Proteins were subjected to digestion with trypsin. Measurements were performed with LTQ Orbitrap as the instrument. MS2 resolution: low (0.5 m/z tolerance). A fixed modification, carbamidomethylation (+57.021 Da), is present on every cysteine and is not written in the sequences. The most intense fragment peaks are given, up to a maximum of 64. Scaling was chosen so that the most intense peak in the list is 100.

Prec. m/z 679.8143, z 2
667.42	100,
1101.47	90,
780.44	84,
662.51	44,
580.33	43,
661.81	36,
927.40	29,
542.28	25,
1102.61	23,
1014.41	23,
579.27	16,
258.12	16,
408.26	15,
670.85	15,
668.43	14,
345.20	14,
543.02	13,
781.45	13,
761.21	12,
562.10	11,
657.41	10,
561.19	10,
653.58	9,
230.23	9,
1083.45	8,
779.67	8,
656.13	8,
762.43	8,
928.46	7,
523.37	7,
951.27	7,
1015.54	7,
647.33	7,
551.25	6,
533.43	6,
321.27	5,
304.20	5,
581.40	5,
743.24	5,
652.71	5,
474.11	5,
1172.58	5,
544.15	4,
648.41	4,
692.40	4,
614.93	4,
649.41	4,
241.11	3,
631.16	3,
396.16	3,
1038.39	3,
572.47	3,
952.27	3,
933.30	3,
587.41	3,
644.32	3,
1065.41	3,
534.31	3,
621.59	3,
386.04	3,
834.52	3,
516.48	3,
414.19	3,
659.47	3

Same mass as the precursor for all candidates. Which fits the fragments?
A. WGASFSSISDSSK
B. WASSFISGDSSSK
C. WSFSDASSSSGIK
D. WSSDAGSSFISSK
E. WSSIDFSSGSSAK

(B)
Matching b and y ions: 4 for A, 18 for B, 3 for C, 6 for D and 4 for E.

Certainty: almost certain, 99%
Fragment ions:
| m/z | ion |
|---|---|
| 667.42 | y7 |
| 1101.47 | y11 |
| 780.44 | y8 |
| 580.33 | y6 |
| 927.40 | y9 |
| 542.28 | y11-H2O²⁺ |
| 1102.61 | y11 M+1 |
| 1014.41 | y10 |
| 579.27 | b5 |
| 258.12 | b2 |
| 408.26 | y4 |
| 670.85 | p-H2O²⁺ |
| 668.43 | y7 M+1 |
| 345.20 | b3 |
| 781.45 | y8 M+1 |
| 561.19 | b5-H2O |
| 230.23 | a2 |
| 1083.45 | y11-H2O |
| 928.46 | y9 M+1 |
| 523.37 | y5 |
| 1015.54 | y10 M+1 |
| 321.27 | y3 |
| 304.20 | y3-NH3 |
| 581.40 | y6 M+1 |
| 1172.58 | y12 |
| 692.40 | b6 |
| 1038.39 | b10 |
| 414.19 | b4-H2O |